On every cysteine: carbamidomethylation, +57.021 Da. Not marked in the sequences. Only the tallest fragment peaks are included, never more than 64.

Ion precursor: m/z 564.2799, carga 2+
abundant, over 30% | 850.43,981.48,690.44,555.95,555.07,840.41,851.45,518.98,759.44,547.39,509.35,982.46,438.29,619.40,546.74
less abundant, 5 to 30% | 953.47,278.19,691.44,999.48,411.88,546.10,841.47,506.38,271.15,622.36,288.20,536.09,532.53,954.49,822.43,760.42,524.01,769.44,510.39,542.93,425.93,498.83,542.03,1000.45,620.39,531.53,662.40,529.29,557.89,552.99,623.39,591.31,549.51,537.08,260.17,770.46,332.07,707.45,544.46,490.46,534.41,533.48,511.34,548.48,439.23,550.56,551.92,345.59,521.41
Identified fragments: 271.15 = b2-NH3 | 278.19 = y2 | 288.20 = b2 | 425.93 = b7^2 | 438.29 = y3 | 439.23 = y3 iso1 | 498.83 = y8^2 | 506.38 = b4 | 509.35 = y4 | 510.39 = y4 iso1 | 555.07 = parent-H2O^2 | 619.40 = b5 | 620.39 = b5 iso1 | 622.36 = y5 | 662.40 = a6 | 690.44 = b6 | 691.44 = b6 iso1 | 769.44 = y6 | 770.46 = y6 iso1 | 822.43 = a7 or y7-H2O | 840.41 = y7 | 841.47 = y7 iso1 | 850.43 = b7 | 851.45 = b7 iso1 | 953.47 = a8 | 981.48 = b8 | 982.46 = b8 iso1
ID: MRAFLACMK (prob. 99%)
Calculated mass: 1126.5450 Da
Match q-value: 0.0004
Observed mass: 1126.545 Da

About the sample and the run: Experimental condition: run type: standard; material: synthetic tryptic peptide pool. Instrument used: Orbitrap Fusion ETD. Fragmentation used: CID. Expect fragment mass errors of up to 0.5 m/z. No biological sample was used; the peptides were synthesised.